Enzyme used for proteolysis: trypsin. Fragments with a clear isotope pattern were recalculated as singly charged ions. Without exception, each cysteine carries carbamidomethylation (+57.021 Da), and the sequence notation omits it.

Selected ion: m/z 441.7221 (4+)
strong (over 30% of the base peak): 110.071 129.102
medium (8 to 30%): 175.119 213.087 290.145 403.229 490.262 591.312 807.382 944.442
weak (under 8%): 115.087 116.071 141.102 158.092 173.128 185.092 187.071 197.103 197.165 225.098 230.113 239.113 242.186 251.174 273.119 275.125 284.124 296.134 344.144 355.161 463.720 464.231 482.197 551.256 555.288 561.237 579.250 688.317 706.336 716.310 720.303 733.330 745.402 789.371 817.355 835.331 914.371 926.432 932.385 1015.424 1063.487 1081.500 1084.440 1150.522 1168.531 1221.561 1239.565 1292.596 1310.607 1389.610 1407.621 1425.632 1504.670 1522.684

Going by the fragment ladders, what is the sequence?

The precursor ion at m/z 441.7221 carries charge 4+, so its neutral mass is 1762.859 Da.

y-ion series, C-terminus onward, starting at 19.018 (water plus a proton):
y1 175.119: +156.101 = R
y2 290.145: +115.026 = D
y3 403.229: +113.084 = L/I
y4 490.262: +87.033 = S
y5 591.312: +101.050 = T
y6 706.336: +115.024 = D
y7 807.382: +101.046 = T
y8 944.442: +137.060 = H
y9 1081.500: +137.058 = H
y10 1168.531: +87.031 = S
y11 1239.565: +71.034 = A
y12 1310.607: +71.042 = A
y13 1425.632: +115.025 = D
y14 1522.684: +97.052 = P
From the last y ion up to MH+: 241.18 = a gap (could be K + L/I, in either order)

Together the steps give [241.18]PDAASHHTDTSLDR, with each open stretch written as its mass. L stands for leucine or isoleucine, which have the same mass.

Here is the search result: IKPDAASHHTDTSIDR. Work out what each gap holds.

Gap 241.18 -> IK (241.179)
Total: 1762.860 Da calculated, 1762.859 Da from the precursor.

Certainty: very strong
Peaks accounted for: 175.119: y1 +R | 290.145: y2 +D | 403.229: y3 +I | 490.262: y4 +S | 591.312: y5 +T | 706.336: y6 +D | 807.382: y7 +T | 944.442: y8 +H | 1081.500: y9 +H | 1168.531: y10 +S | 1239.565: y11 +A | 1310.607: y12 +A | 1425.632: y13 +D | 1522.684: y14 +P | 242.186: b2 +IK | 158.092: y1-NH3 | 273.119: y2-NH3 | 789.371: y7-H2O | 926.432: y8-H2O | 463.720: y8-H2O 2+ | 1063.487: y9-H2O | 1150.522: y10-H2O | 1221.561: y11-H2O | 1292.596: y12-H2O | 1407.621: y13-H2O | 1504.670: y14-H2O | 185.092: int. PD-CO | 187.071: int. DA | 197.103: int. SH-CO | 213.087: int. PD | 225.098: int. SH | 230.113: int. AAS | 239.113: int. HT | 275.125: int. HH | 284.124: int. PDA | 296.134: int. ASH | 355.161: int. PDAA | 579.250: int. PDAASH | 110.071: imm H